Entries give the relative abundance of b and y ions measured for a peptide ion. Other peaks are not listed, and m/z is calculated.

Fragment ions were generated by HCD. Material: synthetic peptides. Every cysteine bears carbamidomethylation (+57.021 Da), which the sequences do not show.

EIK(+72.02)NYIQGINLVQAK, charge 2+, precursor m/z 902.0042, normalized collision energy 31
147.11 | 265 <y1>
218.15 | 365 <y2>
243.13 | 159 <b2>
346.21 | 574 <y3>
443.25 | 548 <b3>
445.28 | 458 <y4>
485.79 | 5 <y9++>
557.29 | 146 <b4>
558.36 | 323 <y5>
623.33 | 15 <b10++>
672.40 | 626 <y6>
720.36 | 315 <b5>
729.40 | 26 <b12++>
780.94 | 6 <y13++>
785.49 | 130 <y7>
833.44 | 37 <b6>
842.51 | 999 <y8>
961.50 | 9 <b7>
970.57 | 840 <y9>
1018.52 | 9 <b8>
1083.65 | 743 <y10>
1246.72 | 295 <y11>
1358.73 | 14 <b11>
1360.76 | 502 <y12>
1457.80 | 21 <b12>
1560.87 | 51 <y13>

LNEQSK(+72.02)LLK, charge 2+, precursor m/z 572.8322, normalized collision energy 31
147.11 | 999 <y1>
228.13 | 609 <b2>
260.20 | 359 <y2>
330.72 | 18 <y5++>
357.18 | 162 <b3>
373.28 | 106 <y3>
443.24 | 16 <b7++>
459.27 | 95 <y7++>
516.29 | 78 <y8++>
660.43 | 353 <y5>
788.49 | 282 <y6>
885.47 | 58 <b7>
917.53 | 448 <y7>
1031.57 | 254 <y8>

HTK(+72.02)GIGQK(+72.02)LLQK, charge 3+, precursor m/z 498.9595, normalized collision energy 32
147.11 | 793 <y1>
220.12 | 327 <b3++>
239.11 | 146 <b2>
248.63 | 342 <b4++>
275.17 | 593 <y2>
305.17 | 82 <b5++>
333.68 | 59 <b6++>
351.23 | 99 <y5++>
388.26 | 663 <y3>
397.71 | 60 <b7++>
415.26 | 19 <y6++>
439.23 | 268 <b3>
496.25 | 999 <b4>
497.77 | 319 <b8++>
501.34 | 504 <y4>
609.34 | 620 <b5>
666.36 | 154 <b6>
674.88 | 44 <b11++>
701.46 | 669 <y5>
794.42 | 207 <b7>
829.51 | 65 <y6>
886.54 | 281 <y7>
994.53 | 147 <b8>
1056.64 | 17 <y9>
1107.62 | 55 <b9>
1220.70 | 18 <b10>

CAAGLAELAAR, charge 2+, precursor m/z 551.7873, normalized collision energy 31
175.12 | 329 <y1>
232.08 | 567 <b2>
246.16 | 87 <y2>
280.16 | 4 <y5++>
303.11 | 464 <b3>
317.19 | 125 <y3>
360.13 | 158 <b4>
372.22 | 6 <y7++>
430.28 | 163 <y4>
473.22 | 44 <b5>
544.25 | 18 <b6>
559.32 | 147 <y5>
630.36 | 615 <y6>
673.30 | 3 <b7>
743.44 | 247 <y7>
786.38 | 2 <b8>
800.46 | 685 <y8>
857.42 | 86 <b9>
871.50 | 999 <y9>
942.54 | 125 <y10>

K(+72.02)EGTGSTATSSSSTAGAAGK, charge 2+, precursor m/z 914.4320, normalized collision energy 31
147.11 | 168 <y1>
204.13 | 325 <y2>
275.17 | 457 <y3>
330.17 | 999 <b2>
346.21 | 179 <y4>
387.19 | 443 <b3>
403.23 | 467 <y5>
462.23 | 5 <y11++>
474.27 | 324 <y6>
488.24 | 313 <b4>
540.25 | 77 <b11++>
545.26 | 91 <b5>
548.27 | 8 <y13++>
575.31 | 240 <y7>
583.76 | 28 <b12++>
598.79 | 5 <y14++>
627.28 | 18 <b13++>
632.29 | 66 <b6>
662.35 | 315 <y8>
670.82 | 19 <y16++>
733.34 | 36 <b7>
741.83 | 14 <b16++>
749.38 | 318 <y9>
749.85 | 39 <y18++>
804.37 | 75 <b8>
836.41 | 317 <y10>
905.42 | 233 <b9>
923.44 | 518 <y11>
992.45 | 3 <b10>
1024.49 | 865 <y12>
1095.53 | 555 <y13>
1166.52 | 4 <b12>
1196.58 | 354 <y14>
1283.61 | 320 <y15>
1340.63 | 619 <y16>
1425.63 | 15 <b15>
1441.68 | 167 <y17>
1498.70 | 560 <y18>
1627.74 | 46 <y19>

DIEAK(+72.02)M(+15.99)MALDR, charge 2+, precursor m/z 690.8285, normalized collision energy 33
175.12 | 999 <y1>
229.12 | 448 <b2>
290.15 | 102 <y2>
358.16 | 251 <b3>
403.23 | 269 <y3>
429.20 | 87 <b4>
474.27 | 186 <y4>
752.34 | 327 <y6>
952.46 | 245 <y7>
1023.50 | 767 <y8>
1152.54 | 206 <y9>

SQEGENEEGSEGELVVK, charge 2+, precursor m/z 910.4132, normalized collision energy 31
147.11 | 430 <y1>
216.10 | 999 <b2>
246.18 | 278 <y2>
345.14 | 212 <b3>
345.25 | 205 <y3>
402.16 | 80 <b4>
458.33 | 194 <y4>
531.20 | 48 <b5>
587.38 | 35 <y5>
644.40 | 195 <y6>
645.25 | 85 <b6>
773.44 | 118 <y7>
774.29 | 83 <b7>
802.87 | 40 <y15++>
860.47 | 70 <y8>
917.49 | 583 <y9>
960.35 | 9 <b9>
1046.54 | 369 <y10>
1047.39 | 8 <b10>
1175.58 | 237 <y11>
1289.62 | 263 <y12>
1362.49 | 44 <b13>
1418.66 | 63 <y13>
1475.69 | 178 <y14>
1604.73 | 88 <y15>

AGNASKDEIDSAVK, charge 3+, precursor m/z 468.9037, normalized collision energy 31
129.07 | 361 <b2>
147.11 | 999 <y1>
159.11 | 64 <y3++>
202.63 | 37 <y4++>
243.11 | 765 <b3>
246.18 | 231 <y2>
314.15 | 42 <b4>
317.22 | 71 <y3>
401.18 | 85 <b5>
404.25 | 241 <y4>
502.77 | 58 <y9++>
519.28 | 540 <y5>
546.28 | 122 <y10++>
581.80 | 451 <y11++>
632.36 | 176 <y6>
638.82 | 214 <y12++>
644.30 | 226 <b7>
667.33 | 703 <y13++>
761.40 | 203 <y7>
773.34 | 51 <b8>
876.43 | 224 <y8>
1004.53 | 49 <y9>

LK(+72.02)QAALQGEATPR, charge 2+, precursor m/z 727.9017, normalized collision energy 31
175.12 | 168 <y1>
272.17 | 324 <y2>
314.21 | 925 <b2>
373.22 | 145 <y3>
379.69 | 14 <y7++>
436.24 | 17 <y8++>
442.27 | 298 <b3>
444.26 | 143 <y4>
513.30 | 114 <b4>
571.30 | 100 <y11++>
573.30 | 33 <y5>
584.34 | 77 <b5>
630.32 | 545 <y6>
671.36 | 56 <y12++>
697.42 | 48 <b6>
758.38 | 415 <y7>
825.48 | 14 <b7>
871.46 | 455 <y8>
882.50 | 26 <b8>
942.50 | 442 <y9>
1011.55 | 3 <b9>
1013.54 | 610 <y10>
1082.58 | 11 <b10>
1141.60 | 999 <y11>
1183.63 | 2 <b11>
1341.71 | 9 <y12>

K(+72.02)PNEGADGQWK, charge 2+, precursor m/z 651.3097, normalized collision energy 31
147.11 | 528 <y1>
298.18 | 582 <b2>
299.65 | 7 <b5++>
333.19 | 485 <y2>
352.67 | 27 <y6++>
392.68 | 7 <b7++>
412.22 | 249 <b3>
421.19 | 34 <b8++>
461.25 | 48 <y3>
502.73 | 22 <y9++>
518.27 | 481 <y4>
541.26 | 284 <b4>
551.25 | 999 <y10++>
598.28 | 57 <b5>
633.30 | 332 <y5>
669.32 | 81 <b6>
704.34 | 178 <y6>
761.36 | 692 <y7>
784.35 | 170 <b7>
841.37 | 61 <b8>
890.40 | 321 <y8>
969.43 | 218 <b9>
1004.44 | 583 <y9>
1101.50 | 792 <y10>
1155.51 | 14 <b10>

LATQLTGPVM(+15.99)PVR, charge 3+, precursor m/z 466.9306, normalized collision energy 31
175.12 | 777 <y1>
185.13 | 484 <b2>
186.12 | 139 <y3++>
259.64 | 17 <y4++>
274.19 | 66 <y2>
286.18 | 210 <b3>
309.18 | 128 <y5++>
357.70 | 207 <y6++>
371.24 | 999 <y3>
414.23 | 208 <b4>
436.74 | 88 <y8++>
518.28 | 500 <y4>
527.32 | 78 <b5>
617.34 | 244 <y5>
628.37 | 50 <b6>
643.35 | 47 <y12++>
685.39 | 66 <b7>
714.40 | 88 <y6>
771.42 | 102 <y7>
872.47 | 61 <y8>
881.51 | 5 <b9>
985.55 | 17 <y9>

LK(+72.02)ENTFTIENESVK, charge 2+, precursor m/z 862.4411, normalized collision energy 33
147.11 | 299 <y1>
246.18 | 91 <y2>
314.21 | 999 <b2>
333.21 | 192 <y3>
443.25 | 351 <b3>
462.26 | 98 <y4>
576.30 | 373 <y5>
705.34 | 559 <y6>
818.43 | 414 <y7>
919.47 | 630 <y8>
1066.54 | 615 <y9>
1167.59 | 318 <y10>
1281.63 | 527 <y11>
1410.67 | 970 <y12>

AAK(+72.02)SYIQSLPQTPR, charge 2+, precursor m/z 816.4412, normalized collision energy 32
143.08 | 61 <b2>
175.12 | 451 <y1>
272.17 | 407 <y2>
343.20 | 505 <b3>
430.23 | 131 <b4>
461.24 | 107 <b8++>
501.28 | 138 <y4>
593.29 | 131 <b5>
598.33 | 999 <y5>
601.83 | 35 <y10++>
630.34 | 10 <b11++>
706.38 | 87 <b6>
711.41 | 92 <y6>
729.39 | 17 <b13++>
798.45 | 622 <y7>
834.44 | 48 <b7>
926.51 | 730 <y8>
1039.59 | 332 <y9>
1202.65 | 342 <y10>
1289.68 | 406 <y11>

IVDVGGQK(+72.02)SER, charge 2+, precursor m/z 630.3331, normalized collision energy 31
175.12 | 135 <y1>
213.16 | 405 <b2>
304.16 | 20 <y2>
328.19 | 604 <b3>
360.19 | 11 <y5++>
388.70 | 8 <y6++>
391.19 | 76 <y3>
417.21 | 54 <y7++>
427.26 | 20 <b4>
466.74 | 31 <y8++>
478.76 | 13 <b9++>
484.28 | 17 <b5>
524.26 | 16 <y9++>
541.30 | 2 <b6>
543.28 | 2 <b10++>
573.79 | 13 <y10++>
591.31 | 110 <y4>
669.36 | 5 <b7>
719.37 | 55 <y5>
776.39 | 191 <y6>
833.41 | 999 <y7>
869.47 | 2 <b8>
932.48 | 302 <y8>
956.50 | 1 <b9>
1047.51 | 935 <y9>
1146.57 | 135 <y10>